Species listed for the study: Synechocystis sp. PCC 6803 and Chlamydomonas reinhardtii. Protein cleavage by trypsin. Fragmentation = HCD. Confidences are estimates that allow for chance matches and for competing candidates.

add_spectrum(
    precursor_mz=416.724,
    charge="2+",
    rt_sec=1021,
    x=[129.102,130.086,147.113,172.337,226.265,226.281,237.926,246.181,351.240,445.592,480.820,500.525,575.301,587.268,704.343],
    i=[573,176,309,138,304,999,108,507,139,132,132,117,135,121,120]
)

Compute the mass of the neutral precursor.
The m/z less the proton mass (1.00728), all multiplied by 2, is 831.433 Da.

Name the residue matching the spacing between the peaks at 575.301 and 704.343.
Gap of 129.042 observed, consistent with residue mass 129.043 for glutamate (E).

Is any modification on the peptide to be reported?
The answer is no.

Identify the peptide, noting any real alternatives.
KEVDDVK (secure, 99%)

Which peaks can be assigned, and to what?
129.102: y1-H2O+, 246.181: y2+, 147.113: y1+, 130.086: y1-NH3+, 575.301: y5+, 587.268: b5+, 704.343: y6+

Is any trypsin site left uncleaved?
1 missed: after K1.

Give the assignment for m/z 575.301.
That's y5+ at m/z 575.301, in other words the last 5 residues (VDDVK), charge 1+.